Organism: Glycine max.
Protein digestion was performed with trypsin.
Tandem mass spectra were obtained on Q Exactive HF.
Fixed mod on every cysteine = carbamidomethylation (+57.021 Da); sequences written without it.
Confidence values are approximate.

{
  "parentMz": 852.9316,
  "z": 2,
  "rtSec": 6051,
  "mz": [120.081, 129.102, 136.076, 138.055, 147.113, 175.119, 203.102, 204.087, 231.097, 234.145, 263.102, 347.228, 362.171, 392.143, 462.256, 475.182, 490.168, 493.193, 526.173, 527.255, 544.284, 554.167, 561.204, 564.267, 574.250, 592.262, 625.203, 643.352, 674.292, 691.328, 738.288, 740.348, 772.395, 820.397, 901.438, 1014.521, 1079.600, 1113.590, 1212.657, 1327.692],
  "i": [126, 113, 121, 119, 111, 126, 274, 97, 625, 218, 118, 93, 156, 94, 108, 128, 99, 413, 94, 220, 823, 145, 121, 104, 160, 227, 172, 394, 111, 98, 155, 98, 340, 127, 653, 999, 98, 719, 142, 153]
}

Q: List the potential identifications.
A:
1. TEFDVVIEEVPSNAR	0.90

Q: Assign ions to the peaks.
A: 120.081 -> imm. F; 175.119 -> y1; 203.102 -> a2; 231.097 -> b2; 263.102 -> FD internal; 362.171 -> FDV internal; 392.143 -> EFD internal; 475.182 -> b4-H2O; 493.193 -> b4; 527.255 -> y5-NH3; 544.284 -> y5; 564.267 -> a5; 574.250 -> b5-H2O; 592.262 -> b5; 643.352 -> y6; 691.328 -> b6; 772.395 -> y7; 901.438 -> y8; 1014.521 -> y9; 1113.590 -> y10; 1212.657 -> y11; 1327.692 -> y12

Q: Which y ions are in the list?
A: y1, y5, y6, y7, y8, y9, y10, y11 and y12.

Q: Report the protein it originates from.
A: 50S ribosomal protein L12, chloroplastic (LOC100779891, K7LNW5), residues 164 to 178.

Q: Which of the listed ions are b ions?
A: b2, b4, b5 and b6.